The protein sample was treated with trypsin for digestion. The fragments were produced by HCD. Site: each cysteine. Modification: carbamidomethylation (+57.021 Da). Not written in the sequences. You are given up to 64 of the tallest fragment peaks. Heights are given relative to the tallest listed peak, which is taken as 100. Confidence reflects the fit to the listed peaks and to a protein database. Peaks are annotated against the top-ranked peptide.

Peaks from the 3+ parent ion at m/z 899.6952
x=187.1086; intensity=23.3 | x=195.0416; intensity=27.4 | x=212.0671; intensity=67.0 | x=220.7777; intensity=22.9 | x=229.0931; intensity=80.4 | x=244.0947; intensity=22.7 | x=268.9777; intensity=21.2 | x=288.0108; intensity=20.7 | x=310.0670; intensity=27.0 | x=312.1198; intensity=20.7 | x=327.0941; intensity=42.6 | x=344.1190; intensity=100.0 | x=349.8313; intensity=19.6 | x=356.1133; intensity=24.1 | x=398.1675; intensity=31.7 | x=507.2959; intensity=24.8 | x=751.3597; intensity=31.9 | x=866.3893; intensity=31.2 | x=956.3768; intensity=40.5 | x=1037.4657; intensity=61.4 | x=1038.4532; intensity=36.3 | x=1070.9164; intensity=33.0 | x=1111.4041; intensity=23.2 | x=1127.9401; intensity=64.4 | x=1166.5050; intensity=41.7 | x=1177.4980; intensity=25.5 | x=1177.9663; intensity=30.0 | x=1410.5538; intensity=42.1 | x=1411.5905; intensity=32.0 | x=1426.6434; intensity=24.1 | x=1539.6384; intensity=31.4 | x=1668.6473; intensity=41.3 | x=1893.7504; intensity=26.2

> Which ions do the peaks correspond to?
344.12: b3; 229.09: b2; 212.07: b2-17; 1127.94: y19^2; 1037.47: y9; 327.09: b3-17; 1410.55: y12; 1166.51: y10; 1668.65: y14; 956.38: y16^2; 751.36: y6; 1539.64: y13; 866.39: y7; 1893.75: y16-18; 1177.50: y20^2; 507.30: y4; 244.09: NE internal

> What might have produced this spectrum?
NNDVDDINEEEDEEGNDEDTMKK - secure, 99%

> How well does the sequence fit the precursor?
We calculate m/z 899.6911, so the error is +4.5 ppm.

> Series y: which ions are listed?
y4, y6, y7, y9, y10, y12, y13, y14, y16, y19 and y20.